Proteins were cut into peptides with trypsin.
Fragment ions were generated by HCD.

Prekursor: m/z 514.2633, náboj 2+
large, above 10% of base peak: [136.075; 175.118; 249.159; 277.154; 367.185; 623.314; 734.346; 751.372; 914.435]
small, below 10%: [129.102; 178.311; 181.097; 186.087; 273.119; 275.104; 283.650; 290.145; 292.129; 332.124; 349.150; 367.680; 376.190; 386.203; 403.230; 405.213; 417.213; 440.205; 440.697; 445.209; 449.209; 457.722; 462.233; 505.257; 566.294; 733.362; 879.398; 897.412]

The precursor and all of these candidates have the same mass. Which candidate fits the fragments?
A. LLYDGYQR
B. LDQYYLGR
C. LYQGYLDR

C
Ion matches (b and y): 4 for A, 3 for B and 13 for C.

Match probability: 99%
Ions assigned: {"immonium Y": 136.075, "y(1)": 175.118, "internal QG": 186.087, "a(2)": 249.159, "y(2)-NH3": 273.119, "b(2)": 277.154, "y(4)++": 283.650, "y(2)": 290.145, "internal YQ": 292.129, "internal YQG": 349.150, "y(6)-H2O++": 367.185, "y(6)-NH3++": 367.680, "y(6)++": 376.190, "y(3)-NH3": 386.203, "y(3)": 403.230, "b(3)": 405.213, "b(4)-NH3": 445.209, "y(7)-NH3++": 449.209, "y(7)++": 457.722, "b(4)": 462.233, "precursor-H2O++": 505.257, "y(4)": 566.294, "y(5)": 623.314, "y(6)-H2O": 733.362, "y(6)-NH3": 734.346, "y(6)": 751.372, "y(7)-NH3": 897.412, "y(7)": 914.435}